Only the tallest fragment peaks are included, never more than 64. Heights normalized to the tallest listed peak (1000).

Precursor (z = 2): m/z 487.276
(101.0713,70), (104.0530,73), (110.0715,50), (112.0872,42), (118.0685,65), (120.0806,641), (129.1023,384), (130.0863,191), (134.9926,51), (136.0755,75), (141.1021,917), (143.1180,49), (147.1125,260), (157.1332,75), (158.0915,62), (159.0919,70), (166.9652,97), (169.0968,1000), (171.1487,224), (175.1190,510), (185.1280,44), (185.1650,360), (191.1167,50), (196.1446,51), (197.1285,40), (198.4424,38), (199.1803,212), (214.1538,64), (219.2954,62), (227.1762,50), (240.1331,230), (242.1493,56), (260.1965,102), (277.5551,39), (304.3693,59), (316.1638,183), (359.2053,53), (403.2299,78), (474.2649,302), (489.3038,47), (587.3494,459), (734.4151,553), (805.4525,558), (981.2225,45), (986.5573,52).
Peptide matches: {"APAFLALDR": "secure, 99%"}
Formula: C45H72N12O12 | Theoretical neutral mass: 972.5393 Da | Backbone bonds with an ion: 6 of 8 | Measured neutral mass: 972.537 Da | Stretches of unproven order: A1-P2, L7-D8
Fragment matches: 175.1190 is y(1), 403.2299 is y(3), 474.2649 is y(4), 587.3494 is y(5), 734.4151 is y(6), 805.4525 is y(7), 169.0968 is b(2), 240.1331 is b(3), 158.0915 is y(1)-NH3, 141.1021 is a(2), 157.1332 is int. LA-CO, 185.1280 is int. LA, 316.1638 is int. PAF, 112.0872 is imm(R-NH3), 120.0806 is imm(F)

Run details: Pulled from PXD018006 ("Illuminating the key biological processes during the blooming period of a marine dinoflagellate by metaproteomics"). The sample originates from Prorocentrum donghaiense. The sample: material: cells (field phytoplankton); setting: coastal sea, dinoflagellate bloom area; extract: tryptic peptides, high-pH reversed-phase fraction. Proteins were cut into peptides with trypsin. The spectra come from Q Exactive HF, and fragmentation was by HCD.